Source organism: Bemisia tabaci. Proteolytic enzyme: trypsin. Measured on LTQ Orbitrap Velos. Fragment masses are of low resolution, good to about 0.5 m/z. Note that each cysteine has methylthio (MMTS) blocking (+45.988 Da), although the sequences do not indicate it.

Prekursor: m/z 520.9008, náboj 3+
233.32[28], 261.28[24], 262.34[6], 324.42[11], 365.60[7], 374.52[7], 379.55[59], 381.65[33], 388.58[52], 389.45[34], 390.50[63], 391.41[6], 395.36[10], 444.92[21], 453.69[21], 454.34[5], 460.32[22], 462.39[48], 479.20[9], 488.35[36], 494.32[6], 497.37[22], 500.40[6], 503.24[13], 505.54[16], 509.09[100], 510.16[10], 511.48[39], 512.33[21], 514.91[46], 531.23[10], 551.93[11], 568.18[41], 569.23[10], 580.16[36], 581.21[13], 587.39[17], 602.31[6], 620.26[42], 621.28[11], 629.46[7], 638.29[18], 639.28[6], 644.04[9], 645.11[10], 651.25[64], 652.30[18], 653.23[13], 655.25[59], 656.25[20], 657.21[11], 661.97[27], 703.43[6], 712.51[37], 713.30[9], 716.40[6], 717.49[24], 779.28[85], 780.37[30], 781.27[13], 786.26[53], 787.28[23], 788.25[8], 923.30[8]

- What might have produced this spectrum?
  HTNVSVHMSPCFR
How sure: firm

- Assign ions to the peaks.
  388.58 = b7++ | 444.92 = b8-H2O++ | 462.39 = y7++ | 497.37 = b9++ | 511.48 = y8++ | 514.91 = p-H2O+++ | 568.18 = y4 | 569.23 = y4 iso1 | 620.26 = b11++ | 638.29 = b6 | 639.28 = b6 iso1 | 655.25 = y5 | 656.25 = y5 iso1 | 661.97 = y11++ | 703.43 = y12-H2O++ | 712.51 = y12++ | 786.26 = y6 | 787.28 = y6 iso1 | 923.30 = y7

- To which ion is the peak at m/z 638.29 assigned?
  The signal at m/z 638.29 is annotated b6: the first 6 residues (HTNVSV), charge 1+.